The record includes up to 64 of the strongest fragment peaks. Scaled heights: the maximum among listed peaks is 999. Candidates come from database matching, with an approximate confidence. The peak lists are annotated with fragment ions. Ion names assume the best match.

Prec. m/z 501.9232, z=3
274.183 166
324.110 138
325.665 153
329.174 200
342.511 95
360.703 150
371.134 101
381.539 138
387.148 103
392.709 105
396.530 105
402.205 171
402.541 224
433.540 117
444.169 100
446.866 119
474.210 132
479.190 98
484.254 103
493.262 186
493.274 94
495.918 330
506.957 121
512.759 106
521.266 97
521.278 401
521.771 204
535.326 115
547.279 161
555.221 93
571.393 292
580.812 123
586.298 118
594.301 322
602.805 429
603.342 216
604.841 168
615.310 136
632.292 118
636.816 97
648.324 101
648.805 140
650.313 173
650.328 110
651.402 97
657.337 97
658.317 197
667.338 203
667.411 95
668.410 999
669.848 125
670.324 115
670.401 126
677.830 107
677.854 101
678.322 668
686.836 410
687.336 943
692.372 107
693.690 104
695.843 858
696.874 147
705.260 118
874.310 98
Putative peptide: no peptide assigned

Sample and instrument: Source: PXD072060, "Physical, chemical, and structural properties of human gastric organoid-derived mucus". Organisms in this study: Homo sapiens and Sus scrofa domesticus. Sample conditions: material: bioengineered gastric mucus (organoid air-liquid interface monolayer); strain: gastric organoid. The enzyme used for digestion was trypsin. For these measurements the instrument was Bruker Daltonics timsTOF series.